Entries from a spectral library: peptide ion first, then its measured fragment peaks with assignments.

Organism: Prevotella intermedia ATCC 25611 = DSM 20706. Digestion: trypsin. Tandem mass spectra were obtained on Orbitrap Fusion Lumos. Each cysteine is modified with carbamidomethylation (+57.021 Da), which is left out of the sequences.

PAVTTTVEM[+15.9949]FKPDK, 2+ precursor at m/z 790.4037
101.139;408,
111.025;478,
111.556;487,
118.884;476,
120.998;497,
129.102;1189 = y1-H2O,
141.102;2325 = a2,
143.535;523,
147.113;671 = y1,
150.038;645,
169.097;10000 = b2,
178.242;2842,
201.124;779 = VT internal,
220.596;667,
268.165;3074 = b3,
288.643;637,
310.747;901,
335.531;708,
359.193;3005 = y3,
369.213;1198 = b4,
423.990;754,
452.250;1284 = b5-H2O,
531.348;786,
553.298;1562 = b6-H2O,
758.404;1644 = parent-CH4SO++,
910.440;1007 = y7,
913.376;958,
1009.499;1171 = y8,
1046.553;1448 = y9-CH4SO,
1084.913;928,
1110.544;1147 = y9,
1147.605;1711 = y10-CH4SO,
1211.593;1460 = y10,
1248.636;1565,
1249.656;1375,
1312.643;2678 = y11
P(correct): 99%

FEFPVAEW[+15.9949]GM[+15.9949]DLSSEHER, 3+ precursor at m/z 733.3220
110.071;831 = immonium H,
120.080;7499 = immonium F,
129.102;1587,
136.075;1889,
147.113;912,
169.133;3624 = PV-CO internal,
173.092;753 = AE-CO internal,
175.086;1261,
175.119;1876 = y1,
186.091;700,
197.128;2931 = PV internal,
201.087;621 = AE internal,
207.113;590,
217.133;849 = FP-CO internal,
245.128;1359 = FP internal,
249.123;8638 = a2,
256.129;1264,
258.145;655,
268.165;2217 = PVA internal,
276.155;1002,
277.118;10000 = b2,
304.162;874 = y2,
344.197;591 = FPV internal,
347.193;1717,
369.214;1104,
387.224;727,
397.208;1734 = PVAE internal,
415.235;631 = FPVA internal,
424.189;764 = b3,
441.221;1827 = y3,
460.278;747,
544.277;663,
561.323;594,
570.263;581 = y4,
592.263;723 = y15+++,
599.284;727 = PVAEW[+15.9949] internal,
648.784;2229,
657.296;2225 = y5,
680.784;2818 = y11-H2O++,
689.791;596 = y11++,
715.398;611,
744.328;5695 = y6,
757.831;580 = y13-CH4SO++,
758.331;814 = y13-CH4SO++ isotope,
789.829;1255 = y13++,
790.331;1409 = y13++ isotope,
790.445;926,
855.890;1616 = y15-CH4SO++,
857.410;2862 = y7,
887.890;1794 = y15++,
888.391;2169 = y15++ isotope,
918.369;650,
972.438;2401 = y8,
1055.478;914 = y9-CH4SO,
1112.497;2687 = y10-CH4SO,
1176.495;2271 = y10,
1296.563;576,
1297.559;597,
1314.569;1138 = y11-CH4SO,
1378.567;884 = y11,
1443.618;757 = y12-CH4SO,
1507.614;561 = y12,
1514.651;951 = y13-CH4SO,
1579.657;610
P(correct): 90%

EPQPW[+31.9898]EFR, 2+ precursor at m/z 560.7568
84.044;403 = immonium E-H2O,
86.096;1046,
101.070;1910 = immonium Q,
110.071;573,
115.086;248,
120.080;637 = immonium F,
129.102;1213,
130.086;358,
136.075;1299,
147.112;796,
158.092;338 = y1-NH3,
169.097;270,
175.118;1398 = y1,
181.097;2313,
183.112;380,
185.165;302,
191.081;1093,
199.108;445 = a2,
200.139;368,
207.100;717,
208.108;570,
209.092;2137 = b2-H2O,
223.155;594,
226.118;953 = PQ internal,
228.133;268,
235.107;265,
235.144;873,
248.160;299,
249.160;407,
251.150;362,
260.197;304,
263.138;256,
278.115;282,
316.129;440 = PW[+31.9898] internal,
319.140;359,
320.124;406,
322.187;2333 = y2,
337.150;2791 = b3-H2O,
355.162;301 = b3,
377.182;527,
383.679;1997 = y5++,
427.161;277 = PW[+31.9898]E-H2O internal,
433.220;276 = y3-H2O,
438.703;1231 = y6-H2O++,
445.172;605 = PW[+31.9898]E internal,
451.230;805 = y3,
452.227;443,
495.257;248,
496.235;266 = y7++,
629.305;296,
631.324;1155,
652.272;1024 = b5-H2O,
669.298;1050 = y4,
679.352;524,
738.364;394,
745.410;400,
748.344;254 = y5-H2O,
749.330;396 = y5-NH3,
766.351;10000 = y5,
778.420;267,
870.397;306,
877.383;1372 = y6-NH3,
892.464;309,
894.410;1090 = y6
P(correct): 90%